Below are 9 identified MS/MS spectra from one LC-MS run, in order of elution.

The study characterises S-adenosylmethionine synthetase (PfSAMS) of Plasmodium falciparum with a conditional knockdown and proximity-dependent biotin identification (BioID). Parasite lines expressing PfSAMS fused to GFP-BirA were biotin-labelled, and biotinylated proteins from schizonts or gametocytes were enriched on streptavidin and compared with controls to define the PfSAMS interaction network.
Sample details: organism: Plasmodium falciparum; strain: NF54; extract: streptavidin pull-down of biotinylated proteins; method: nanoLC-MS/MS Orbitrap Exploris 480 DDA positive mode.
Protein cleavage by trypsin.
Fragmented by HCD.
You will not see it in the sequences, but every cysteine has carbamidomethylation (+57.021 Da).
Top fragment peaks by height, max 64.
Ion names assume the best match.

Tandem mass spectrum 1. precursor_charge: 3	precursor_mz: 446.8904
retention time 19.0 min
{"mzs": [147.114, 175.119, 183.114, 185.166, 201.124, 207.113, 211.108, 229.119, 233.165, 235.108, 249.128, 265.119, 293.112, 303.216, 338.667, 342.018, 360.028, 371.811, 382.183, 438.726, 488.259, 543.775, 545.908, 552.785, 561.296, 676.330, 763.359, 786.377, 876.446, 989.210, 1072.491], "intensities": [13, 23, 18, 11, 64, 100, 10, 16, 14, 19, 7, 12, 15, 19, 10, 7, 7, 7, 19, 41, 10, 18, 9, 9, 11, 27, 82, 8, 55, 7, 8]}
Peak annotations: 175.12 y(1) +R | 303.22 y(2) +K | 561.30 y(4) +EE | 676.33 y(5) +D | 338.67 y(5)^2 | 763.36 y(6) +S | 382.18 y(6)^2 | 876.45 y(7) +L | 438.73 y(7)^2 | 488.26 y(8)^2 +V | 552.79 y(9)^2 +E | 235.11 b(2) +AY | 543.78 y(9)-H2O^2 | 207.11 a(2) | 183.11 int(LS-H2O) | 201.12 int(LS) | 211.11 int(EV-H2O) | 229.12 int(EV) | 265.12 int(YE-CO) | 293.11 int(YE)
Possible peptides:
- AYEVLSDEEKR - 99%
Calculated mass: 1337.6463 Da | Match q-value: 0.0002

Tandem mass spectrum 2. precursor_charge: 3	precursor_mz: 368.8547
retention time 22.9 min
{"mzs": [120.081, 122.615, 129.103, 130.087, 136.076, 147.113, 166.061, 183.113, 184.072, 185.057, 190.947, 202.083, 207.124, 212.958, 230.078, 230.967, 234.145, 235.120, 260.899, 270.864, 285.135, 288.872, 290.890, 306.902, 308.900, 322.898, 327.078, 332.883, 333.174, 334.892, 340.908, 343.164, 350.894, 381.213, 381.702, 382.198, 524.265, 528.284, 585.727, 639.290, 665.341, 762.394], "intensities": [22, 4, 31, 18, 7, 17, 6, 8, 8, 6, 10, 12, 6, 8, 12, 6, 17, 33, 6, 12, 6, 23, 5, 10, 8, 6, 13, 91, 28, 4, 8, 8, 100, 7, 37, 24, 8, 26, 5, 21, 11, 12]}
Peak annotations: 147.11 y(1) +K | 234.15 y(2) +S | 381.21 y(3) +F | 528.28 y(4) +F | 665.34 y(5) +H | 333.17 y(5)^2 | 762.39 y(6) +P | 381.70 y(6)^2 | 343.16 b(3) +LND | 129.10 y(1)-H2O | 130.09 y(1)-NH3 | 120.08 Imm-F
Possible peptides:
- LNDPHFFSK - 99%
Calculated mass: 1103.5400 Da | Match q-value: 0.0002

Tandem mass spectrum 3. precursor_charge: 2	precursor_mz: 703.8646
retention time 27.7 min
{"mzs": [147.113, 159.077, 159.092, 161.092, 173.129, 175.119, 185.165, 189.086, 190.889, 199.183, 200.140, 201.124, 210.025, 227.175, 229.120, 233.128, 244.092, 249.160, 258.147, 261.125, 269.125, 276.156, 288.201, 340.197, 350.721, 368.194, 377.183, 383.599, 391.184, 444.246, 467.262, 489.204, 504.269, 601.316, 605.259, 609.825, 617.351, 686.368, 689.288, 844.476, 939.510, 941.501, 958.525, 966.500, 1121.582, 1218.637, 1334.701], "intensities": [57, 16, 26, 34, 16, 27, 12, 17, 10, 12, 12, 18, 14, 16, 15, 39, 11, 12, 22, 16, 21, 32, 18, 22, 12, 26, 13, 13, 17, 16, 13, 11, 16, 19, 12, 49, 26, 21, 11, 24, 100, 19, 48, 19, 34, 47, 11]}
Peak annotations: 147.11 y(1) +K | 276.16 y(2) +E | 391.18 y(3) +D | 504.27 y(4) +L | 617.35 y(5) +I | 844.48 y(7) +NI | 958.53 y(8) +N | 1121.58 y(9) +Y | 1218.64 y(10) +P | 609.83 y(10)^2 | 189.09 b(2) +ST | 941.50 y(8)-NH3 | 601.32 y(10)-NH3^2 | 161.09 a(2) | 258.15 a(3) | 201.12 int(LD-CO) | 227.18 int(II) | 229.12 int(LD) | 233.13 int(PY-CO) | 261.13 int(PY)
Possible peptides:
- STPYNNIILDEK - 99%
Calculated mass: 1405.7089 Da | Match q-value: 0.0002

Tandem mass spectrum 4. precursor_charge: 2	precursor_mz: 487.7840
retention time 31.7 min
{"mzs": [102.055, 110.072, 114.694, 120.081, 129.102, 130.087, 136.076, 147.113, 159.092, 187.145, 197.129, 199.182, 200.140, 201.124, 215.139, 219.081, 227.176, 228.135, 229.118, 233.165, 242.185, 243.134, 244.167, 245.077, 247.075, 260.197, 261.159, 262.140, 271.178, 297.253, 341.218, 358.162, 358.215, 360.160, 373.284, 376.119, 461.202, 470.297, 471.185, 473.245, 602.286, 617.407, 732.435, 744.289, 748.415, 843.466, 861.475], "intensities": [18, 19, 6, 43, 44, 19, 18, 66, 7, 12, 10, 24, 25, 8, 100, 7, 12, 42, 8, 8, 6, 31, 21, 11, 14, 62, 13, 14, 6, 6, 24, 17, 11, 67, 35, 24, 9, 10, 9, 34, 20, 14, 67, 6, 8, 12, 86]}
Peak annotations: 147.11 y(1) +K | 260.20 y(2) +I | 373.28 y(3) +L | 617.41 y(5) +MI | 732.44 y(6) +D | 861.48 y(7) +E | 243.13 b(2) +IE | 358.16 b(3) +D | 602.29 b(5) +MI | 129.10 y(1)-H2O | 130.09 y(1)-NH3 | 242.19 y(2)-H2O | 843.47 y(7)-H2O | 215.14 a(2) | 199.18 int(IL-CO) | 219.08 int(DM-CO) | 227.18 int(IL) | 245.08 int(ED) | 247.08 int(DM) | 358.22 int(MIL) | 360.16 int(DMI) | 376.12 int(EDM) | 473.25 int(DMIL) | 102.06 Imm-E
Possible peptides:
- IEDMILIK - 99%
Calculated mass: 973.5518 Da | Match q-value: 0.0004

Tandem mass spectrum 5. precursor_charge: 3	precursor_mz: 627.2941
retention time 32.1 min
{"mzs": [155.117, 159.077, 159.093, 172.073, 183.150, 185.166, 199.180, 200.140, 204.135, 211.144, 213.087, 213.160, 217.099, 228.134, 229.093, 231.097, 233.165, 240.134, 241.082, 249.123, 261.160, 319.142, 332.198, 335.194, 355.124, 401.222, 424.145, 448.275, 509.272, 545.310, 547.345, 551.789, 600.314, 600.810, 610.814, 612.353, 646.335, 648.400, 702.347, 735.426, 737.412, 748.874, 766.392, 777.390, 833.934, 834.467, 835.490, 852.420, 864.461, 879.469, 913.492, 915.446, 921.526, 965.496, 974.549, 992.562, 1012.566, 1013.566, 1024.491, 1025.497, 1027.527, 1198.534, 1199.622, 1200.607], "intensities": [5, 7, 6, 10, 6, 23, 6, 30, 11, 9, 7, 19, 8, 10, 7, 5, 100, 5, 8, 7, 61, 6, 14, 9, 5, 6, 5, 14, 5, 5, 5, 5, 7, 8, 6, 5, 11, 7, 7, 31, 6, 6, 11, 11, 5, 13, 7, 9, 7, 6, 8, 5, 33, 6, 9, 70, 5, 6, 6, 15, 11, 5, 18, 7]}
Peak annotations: 204.14 y(2) +GK | 332.20 y(3) +Q | 240.13 y(4)^2 +F | 766.39 y(6) +WT | 879.47 y(7) +I | 610.81 y(10)^2 +GFH | 646.34 y(11)^2 +A | 702.35 y(12)-NH3^2 | 241.08 b(2)-H2O | 355.12 b(3)-H2O | 231.10 a(2) | 159.09 Imm-W
Possible peptides:
- EENSEAGFHIWTFQGK - 90%
Calculated mass: 1878.8537 Da | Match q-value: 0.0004
Another precursor seems to contribute: FLASVSTVLTSK [z=2] - 261.16 b(2) | 335.19 y(3) | 448.28 y(4) | 547.35 y(5) | 735.43 y(7) | 921.53 y(9) | 992.56 y(10)

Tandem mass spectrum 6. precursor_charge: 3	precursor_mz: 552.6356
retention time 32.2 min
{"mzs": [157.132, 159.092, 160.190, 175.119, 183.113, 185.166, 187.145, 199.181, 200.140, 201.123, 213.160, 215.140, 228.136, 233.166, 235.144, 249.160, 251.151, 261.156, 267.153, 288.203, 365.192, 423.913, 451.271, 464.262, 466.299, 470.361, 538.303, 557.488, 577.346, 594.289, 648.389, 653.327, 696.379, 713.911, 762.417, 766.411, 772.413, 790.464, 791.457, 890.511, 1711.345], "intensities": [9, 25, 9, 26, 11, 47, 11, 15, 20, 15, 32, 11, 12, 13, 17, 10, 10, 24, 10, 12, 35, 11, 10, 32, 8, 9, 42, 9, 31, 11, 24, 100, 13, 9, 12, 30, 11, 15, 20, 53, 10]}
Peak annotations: 175.12 y(1) +R | 288.20 y(2) +L | 451.27 y(3) +Y | 538.30 y(4) +S | 653.33 y(5) +D | 766.41 y(6) +L | 228.14 b(2) +NI | 365.19 b(3) +H | 464.26 b(4) +V | 577.35 b(5) +I | 648.39 b(6) +A | 762.42 b(7) +N | 200.14 a(2) | 185.17 int(VI-CO) | 213.16 int(VI) | 251.15 int(IH)
Possible peptides:
- NIHVIANQLDSYLR - 99%
Calculated mass: 1654.8791 Da | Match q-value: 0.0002

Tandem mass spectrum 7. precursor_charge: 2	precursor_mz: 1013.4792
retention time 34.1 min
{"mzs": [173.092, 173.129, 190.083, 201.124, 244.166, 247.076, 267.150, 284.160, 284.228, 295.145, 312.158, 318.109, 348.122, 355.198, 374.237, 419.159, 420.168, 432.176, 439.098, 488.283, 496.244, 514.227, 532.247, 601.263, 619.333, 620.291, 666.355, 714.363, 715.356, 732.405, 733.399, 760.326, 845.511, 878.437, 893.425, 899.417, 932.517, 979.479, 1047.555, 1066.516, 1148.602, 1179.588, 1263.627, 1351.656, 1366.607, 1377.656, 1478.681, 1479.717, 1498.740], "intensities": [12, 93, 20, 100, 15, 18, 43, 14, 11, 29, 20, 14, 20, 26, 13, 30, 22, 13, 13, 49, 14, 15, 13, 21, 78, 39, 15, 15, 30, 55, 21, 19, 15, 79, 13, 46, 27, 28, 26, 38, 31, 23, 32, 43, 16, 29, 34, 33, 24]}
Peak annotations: 374.24 y(3) +NIK | 488.28 y(4) +N | 619.33 y(5) +M | 732.41 y(6) +I | 932.52 y(8) +SL | 1047.56 y(9) +D | 1148.60 y(10) +T | 1263.63 y(11) +D | 1377.66 y(12) +N | 201.12 b(2) +SL | 173.13 a(2) | 348.12 int(MDT)
Possible peptides:
- SLMDTTNDTDSLIMNNIK - 99%
Calculated mass: 2024.9395 Da | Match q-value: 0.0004

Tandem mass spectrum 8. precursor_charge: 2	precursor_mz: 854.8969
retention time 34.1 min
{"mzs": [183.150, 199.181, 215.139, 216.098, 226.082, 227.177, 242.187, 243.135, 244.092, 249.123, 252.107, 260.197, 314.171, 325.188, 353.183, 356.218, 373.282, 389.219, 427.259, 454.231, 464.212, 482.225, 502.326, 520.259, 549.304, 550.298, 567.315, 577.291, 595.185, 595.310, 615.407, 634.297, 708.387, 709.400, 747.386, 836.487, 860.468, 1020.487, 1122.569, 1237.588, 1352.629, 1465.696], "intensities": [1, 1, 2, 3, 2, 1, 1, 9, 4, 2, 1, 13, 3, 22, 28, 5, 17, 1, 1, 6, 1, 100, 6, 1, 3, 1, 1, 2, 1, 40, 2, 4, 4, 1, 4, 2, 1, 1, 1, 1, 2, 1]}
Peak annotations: 389.22 y(3) +NQK | 520.26 y(4) +M | 634.30 y(5) +N | 747.39 y(6) +L | 860.47 y(7) +I | 1122.57 y(9) +DF | 1237.59 y(10) +D | 1352.63 y(11) +D | 1465.70 y(12) +L | 244.09 b(2) +NE | 226.08 b(2)-H2O | 216.10 a(2)
Possible peptides:
- NELDDDFILNMNQK - 90%
Calculated mass: 1707.7774 Da | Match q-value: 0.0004

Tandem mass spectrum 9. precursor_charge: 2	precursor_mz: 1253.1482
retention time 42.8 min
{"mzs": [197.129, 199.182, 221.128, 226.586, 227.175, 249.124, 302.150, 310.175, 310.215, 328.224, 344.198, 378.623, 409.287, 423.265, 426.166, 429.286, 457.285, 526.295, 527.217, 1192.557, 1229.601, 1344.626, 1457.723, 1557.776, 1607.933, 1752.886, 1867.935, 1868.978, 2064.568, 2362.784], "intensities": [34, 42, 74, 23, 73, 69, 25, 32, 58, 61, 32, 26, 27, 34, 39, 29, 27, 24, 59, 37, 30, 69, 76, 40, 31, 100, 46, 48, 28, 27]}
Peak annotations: 310.18 y(2) +YK | 423.27 y(3) +I | 1229.60 y(10) | 1344.63 y(11) +D | 1457.72 y(12) +I | 1752.89 y(15) +PVV | 1867.94 y(16) +D | 227.18 b(2) +IL | 328.22 b(3) +T | 310.22 b(3)-H2O | 457.29 b(4)-H2O | 199.18 a(2) | 197.13 int(PV) | 221.13 int(TF-CO) | 249.12 int(TF) | 426.17 int(FYD) | 527.22 int(TFYD)
Possible peptides:
- ILTFYDPVVIDYDEQATVIYK - 90%
Calculated mass: 2504.2727 Da | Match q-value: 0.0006